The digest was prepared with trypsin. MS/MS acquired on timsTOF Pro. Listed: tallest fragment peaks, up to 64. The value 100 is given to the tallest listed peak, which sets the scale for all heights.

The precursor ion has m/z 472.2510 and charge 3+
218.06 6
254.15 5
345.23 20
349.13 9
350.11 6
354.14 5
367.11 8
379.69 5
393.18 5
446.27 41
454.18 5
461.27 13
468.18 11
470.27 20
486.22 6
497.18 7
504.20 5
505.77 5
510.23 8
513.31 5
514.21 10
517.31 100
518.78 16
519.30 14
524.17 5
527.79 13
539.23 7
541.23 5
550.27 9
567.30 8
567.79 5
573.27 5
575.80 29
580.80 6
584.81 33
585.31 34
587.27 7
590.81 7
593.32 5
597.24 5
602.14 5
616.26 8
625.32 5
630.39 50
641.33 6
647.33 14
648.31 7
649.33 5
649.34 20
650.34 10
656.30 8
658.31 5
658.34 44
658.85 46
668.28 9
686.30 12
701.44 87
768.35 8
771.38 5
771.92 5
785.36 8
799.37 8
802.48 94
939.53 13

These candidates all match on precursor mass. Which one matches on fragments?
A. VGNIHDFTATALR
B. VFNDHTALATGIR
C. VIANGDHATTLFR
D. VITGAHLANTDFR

Which one? B, VFNDHTALATGIR.

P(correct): 99%
Ion assignments: y3 = 345.23, DHT internal = 354.14, b7^2 = 393.18, y4 = 446.27, y9-H2O^2 = 461.27, y9^2 = 470.27, FNDH internal = 514.21, y5 = 517.31, y10-H2O^2 = 518.78, y10^2 = 527.79, y11-H2O^2 = 575.80, y11^2 = 584.81, y11^2 isotope = 585.31, y6 = 630.39, y12-H2O^2 = 649.34, y12^2 = 658.34, y12^2 isotope = 658.85, y7 = 701.44, b7 = 785.36, y8 = 802.48, y9 = 939.53